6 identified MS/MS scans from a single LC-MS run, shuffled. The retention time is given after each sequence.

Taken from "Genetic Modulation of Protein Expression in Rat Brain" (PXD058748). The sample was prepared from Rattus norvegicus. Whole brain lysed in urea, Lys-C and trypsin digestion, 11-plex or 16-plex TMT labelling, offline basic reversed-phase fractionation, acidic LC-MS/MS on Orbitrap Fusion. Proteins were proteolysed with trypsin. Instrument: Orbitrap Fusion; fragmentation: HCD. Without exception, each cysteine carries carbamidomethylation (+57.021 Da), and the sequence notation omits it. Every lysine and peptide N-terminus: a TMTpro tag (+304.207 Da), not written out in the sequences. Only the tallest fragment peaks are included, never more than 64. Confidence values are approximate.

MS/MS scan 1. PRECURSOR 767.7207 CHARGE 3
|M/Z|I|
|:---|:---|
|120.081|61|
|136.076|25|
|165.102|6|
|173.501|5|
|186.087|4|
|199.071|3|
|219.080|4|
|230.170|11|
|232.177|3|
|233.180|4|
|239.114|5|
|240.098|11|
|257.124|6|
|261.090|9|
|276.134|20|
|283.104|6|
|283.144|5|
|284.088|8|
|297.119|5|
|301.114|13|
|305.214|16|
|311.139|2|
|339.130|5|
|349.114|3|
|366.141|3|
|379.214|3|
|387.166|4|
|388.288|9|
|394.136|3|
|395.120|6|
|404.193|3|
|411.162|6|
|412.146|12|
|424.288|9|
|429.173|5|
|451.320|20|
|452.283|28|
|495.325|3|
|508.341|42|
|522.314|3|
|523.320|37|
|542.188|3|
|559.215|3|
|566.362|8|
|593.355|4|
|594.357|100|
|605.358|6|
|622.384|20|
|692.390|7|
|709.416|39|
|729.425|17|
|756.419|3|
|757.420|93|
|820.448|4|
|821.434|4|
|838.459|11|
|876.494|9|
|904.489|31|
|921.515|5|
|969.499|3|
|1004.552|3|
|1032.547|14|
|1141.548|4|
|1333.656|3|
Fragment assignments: 120.081 [imm F] | 136.076 [imm Y] | 186.087 [int QG] | 257.124 [int QQ] | 261.090 [int ME] | 276.134 [int FQ] | 283.144 [int YF-CO] | 301.114 [int QGD] | 305.214 [whole tag] | 311.139 [int YF] | 404.193 [int FQQ] | 424.288 [a1+] | 429.173 [int QQGD] | 451.320 [y1+] | 452.283 [b1+] | 495.325 [a2+] | 508.341 [y2+] | 523.320 [b2+] | 566.362 [a3+] | 594.357 [b3+] | 605.358 [y3-NH3+] | 622.384 [y3+] | 692.390 [y4-NH3+] | 709.416 [y4+] | 729.425 [a4+] | 757.420 [b4+] | 820.448 [y5-H2O+] | 821.434 [y5-NH3+] | 838.459 [y5+] | 876.494 [a5+] | 904.489 [b5+] | 969.499 [y6+] | 1004.552 [a6+] | 1032.547 [b6+] | 1141.548 [y8+]
Best hit: FAAYFQQGDMESNGK
Confidence: 99%
Other possibilities: none close
Elution time: 68.5 minutes

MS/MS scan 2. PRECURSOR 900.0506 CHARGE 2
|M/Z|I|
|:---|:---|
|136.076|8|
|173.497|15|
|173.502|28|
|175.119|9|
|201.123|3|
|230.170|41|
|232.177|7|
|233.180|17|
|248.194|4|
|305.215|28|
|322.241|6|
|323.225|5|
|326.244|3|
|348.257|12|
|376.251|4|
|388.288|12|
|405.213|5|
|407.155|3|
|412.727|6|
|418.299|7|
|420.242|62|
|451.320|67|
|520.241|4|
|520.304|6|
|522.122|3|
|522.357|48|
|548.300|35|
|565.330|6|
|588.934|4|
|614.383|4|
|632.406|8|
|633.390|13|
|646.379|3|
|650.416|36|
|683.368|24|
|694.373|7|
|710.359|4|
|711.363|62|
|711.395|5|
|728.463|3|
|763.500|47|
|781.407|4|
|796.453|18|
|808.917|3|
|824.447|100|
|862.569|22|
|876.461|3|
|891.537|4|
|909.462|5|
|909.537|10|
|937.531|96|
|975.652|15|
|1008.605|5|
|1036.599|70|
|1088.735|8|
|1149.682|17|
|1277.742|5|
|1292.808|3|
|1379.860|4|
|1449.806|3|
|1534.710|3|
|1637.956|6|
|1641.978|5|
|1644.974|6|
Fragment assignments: 136.076 [imm Y] | 305.215 [whole tag] | 326.244 [int LLV] | 405.213 [int QYL] | 420.242 [b1+] | 451.320 [y1+] | 520.304 [a2+] | 522.357 [y2+] | 548.300 [b2+] | 632.406 [y3-H2O+] | 633.390 [y3-NH3+] | 650.416 [y3+] | 683.368 [a3+] | 711.363 [b3+] | 763.500 [y4+] | 796.453 [a4+] | 824.447 [b4+] | 862.569 [y5+] | 891.537 [precursor-NH3++] | 909.537 [a5+] | 937.531 [b5+] | 975.652 [y6+] | 1008.605 [a6+] | 1036.599 [b6+] | 1088.735 [y7+] | 1149.682 [b7+] | 1277.742 [b8+] | 1379.860 [y9+]
Best hit: DQYLLVIQAK
Confidence: 99%
Other possibilities: none close
Elution time: 77.0 minutes

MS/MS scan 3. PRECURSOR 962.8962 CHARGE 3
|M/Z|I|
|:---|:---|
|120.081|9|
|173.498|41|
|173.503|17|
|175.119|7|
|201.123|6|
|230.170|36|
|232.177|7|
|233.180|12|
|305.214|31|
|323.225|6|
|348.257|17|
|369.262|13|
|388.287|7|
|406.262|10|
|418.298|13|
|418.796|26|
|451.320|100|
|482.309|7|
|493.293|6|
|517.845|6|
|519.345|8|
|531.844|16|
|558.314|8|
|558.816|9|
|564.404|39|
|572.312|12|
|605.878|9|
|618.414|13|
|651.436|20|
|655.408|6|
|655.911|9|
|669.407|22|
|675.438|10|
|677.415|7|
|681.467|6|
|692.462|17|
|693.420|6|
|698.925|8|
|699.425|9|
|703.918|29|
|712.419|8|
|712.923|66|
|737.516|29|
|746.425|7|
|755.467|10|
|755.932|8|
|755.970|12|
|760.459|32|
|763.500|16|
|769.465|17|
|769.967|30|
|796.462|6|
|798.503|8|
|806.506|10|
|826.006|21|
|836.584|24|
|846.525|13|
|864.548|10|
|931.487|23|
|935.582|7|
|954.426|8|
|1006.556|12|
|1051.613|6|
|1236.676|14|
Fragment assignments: 120.081 [imm F] | 201.123 [int SL] | 305.214 [whole tag] | 369.262 [b1++] | 418.796 [b2++] | 451.320 [y1+] | 531.844 [b4++] | 564.404 [y2+] | 669.407 [b6++] | 675.438 [y3-NH3+] | 692.462 [y3+] | 703.918 [b7-H2O++] | 712.923 [b7++] | 737.516 [b1+] | 760.459 [b8-H2O++] | 763.500 [y4+] | 769.465 [b8++] | 769.967 [b8++ isotope] | 826.006 [b9++] | 836.584 [b2+] | 864.548 [y5+] | 935.582 [y6+] | 1236.676 [y9+]
Best hit: KVPEFQSLIGEDATAQLK
Confidence: 99%
Other possibilities: none close
Elution time: 85.6 minutes

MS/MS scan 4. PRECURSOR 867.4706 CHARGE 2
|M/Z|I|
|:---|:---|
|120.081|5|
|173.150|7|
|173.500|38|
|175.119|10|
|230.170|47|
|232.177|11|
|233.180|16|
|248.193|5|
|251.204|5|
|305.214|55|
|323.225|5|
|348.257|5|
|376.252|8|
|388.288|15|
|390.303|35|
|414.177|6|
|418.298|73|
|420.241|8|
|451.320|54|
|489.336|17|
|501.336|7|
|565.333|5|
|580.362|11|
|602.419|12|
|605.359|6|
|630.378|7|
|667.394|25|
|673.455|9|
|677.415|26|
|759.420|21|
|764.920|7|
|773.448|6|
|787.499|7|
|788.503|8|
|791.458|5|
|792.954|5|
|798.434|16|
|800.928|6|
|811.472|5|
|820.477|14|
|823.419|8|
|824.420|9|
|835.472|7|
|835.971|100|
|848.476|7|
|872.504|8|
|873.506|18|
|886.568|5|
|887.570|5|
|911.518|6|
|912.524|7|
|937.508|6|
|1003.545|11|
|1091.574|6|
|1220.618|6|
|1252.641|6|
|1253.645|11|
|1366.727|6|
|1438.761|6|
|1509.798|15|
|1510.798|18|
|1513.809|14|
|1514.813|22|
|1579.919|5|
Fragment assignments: 305.214 [whole tag] | 390.303 [a1+] | 418.298 [b1+] | 451.320 [y1+] | 501.336 [b2-CH4SO+] | 565.333 [b2+] | 580.362 [y2+] | 630.378 [b3-CH4SO+] | 667.394 [y3+] | 759.420 [b4-CH4SO+] | 798.434 [y4+] | 823.419 [b4+] | 824.420 [b4+ isotope] | 835.472 [precursor-CH4SO++] | 872.504 [b5-CH4SO+] | 911.518 [y5+] | 912.524 [y5+ isotope] | 1003.545 [b6-CH4SO+] | 1252.641 [y8-CH4SO+]
Best hit: LM[Oxidation]EEIMSEK
Confidence: 99%
Other possibilities: none close
Elution time: 55.1 minutes

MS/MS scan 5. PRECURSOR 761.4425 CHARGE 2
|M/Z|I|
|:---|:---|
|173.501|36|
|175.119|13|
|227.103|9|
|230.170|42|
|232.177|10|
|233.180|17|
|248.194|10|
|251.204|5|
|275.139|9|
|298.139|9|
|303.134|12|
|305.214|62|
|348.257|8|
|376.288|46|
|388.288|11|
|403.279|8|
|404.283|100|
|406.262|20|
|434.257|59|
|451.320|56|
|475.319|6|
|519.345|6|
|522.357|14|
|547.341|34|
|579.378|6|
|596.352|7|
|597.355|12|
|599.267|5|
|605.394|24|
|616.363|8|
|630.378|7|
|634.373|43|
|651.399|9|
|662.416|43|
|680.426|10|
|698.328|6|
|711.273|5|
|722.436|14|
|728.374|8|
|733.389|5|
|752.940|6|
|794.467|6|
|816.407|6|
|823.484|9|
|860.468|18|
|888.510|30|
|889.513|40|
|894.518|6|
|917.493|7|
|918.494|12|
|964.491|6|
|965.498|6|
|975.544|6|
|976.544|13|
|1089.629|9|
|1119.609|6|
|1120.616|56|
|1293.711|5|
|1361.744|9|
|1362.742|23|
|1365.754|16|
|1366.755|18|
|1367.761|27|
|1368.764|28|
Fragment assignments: 305.214 [whole tag] | 406.262 [a1+] | 434.257 [b1+] | 451.320 [y1+] | 519.345 [a2+] | 547.341 [b2+] | 605.394 [y3+] | 616.363 [b3-H2O+] | 634.373 [b3+] | 662.416 [y4+] | 860.468 [b5+] | 888.510 [y6+] | 917.493 [b6+] | 975.544 [y7+]
Best hit: ELSPEGPGK
Confidence: 99%
Other possibilities: none close
Elution time: 29.9 minutes

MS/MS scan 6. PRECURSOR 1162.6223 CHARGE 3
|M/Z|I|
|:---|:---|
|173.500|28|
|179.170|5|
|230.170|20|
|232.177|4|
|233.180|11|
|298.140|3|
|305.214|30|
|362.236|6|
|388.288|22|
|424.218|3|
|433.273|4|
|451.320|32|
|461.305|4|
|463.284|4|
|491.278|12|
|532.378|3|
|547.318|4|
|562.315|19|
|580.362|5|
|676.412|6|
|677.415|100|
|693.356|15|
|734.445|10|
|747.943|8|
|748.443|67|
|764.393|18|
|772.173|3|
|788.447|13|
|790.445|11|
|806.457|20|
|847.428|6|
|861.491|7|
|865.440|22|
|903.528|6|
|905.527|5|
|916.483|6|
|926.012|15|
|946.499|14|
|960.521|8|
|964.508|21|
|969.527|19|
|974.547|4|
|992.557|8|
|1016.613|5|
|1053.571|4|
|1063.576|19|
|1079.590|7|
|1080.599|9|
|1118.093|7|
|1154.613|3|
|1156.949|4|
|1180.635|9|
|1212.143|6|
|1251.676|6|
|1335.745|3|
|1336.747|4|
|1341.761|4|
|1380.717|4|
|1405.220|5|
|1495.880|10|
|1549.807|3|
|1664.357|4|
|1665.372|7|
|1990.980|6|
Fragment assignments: 298.140 [int PAE] | 305.214 [whole tag] | 362.236 [b1+] | 451.320 [y1+] | 463.284 [a2+] | 491.278 [b2+] | 532.378 [int VK] | 562.315 [b3+] | 580.362 [y2+] | 677.415 [y3+] | 693.356 [b4+] | 748.443 [b9++] | 764.393 [b5+] | 788.447 [y4-H2O+] | 806.457 [y4+] | 847.428 [b6-H2O+] | 861.491 [b11++] | 865.440 [b6+] | 905.527 [y5+] | 926.012 [b12++] | 946.499 [b7-H2O+] | 960.521 [b13-H2O++] | 964.508 [b7+] | 969.527 [b13++] | 974.547 [y6-H2O+] | 992.557 [y6+] | 1053.571 [b15++] | 1063.576 [b8+] | 1079.590 [y7+] | 1118.093 [b16++] | 1156.949 [precursor-NH3+++] | 1180.635 [y8+] | 1212.143 [y17++] | 1251.676 [y9+] | 1380.717 [y10+] | 1405.220 [b22++] | 1495.880 [b9+] | 1990.980 [y16+]
Best hit: GEAMATVVKPEESPAEATSSVEPEK
Confidence: 99%
Other possibilities: none close
Elution time: 55.0 minutes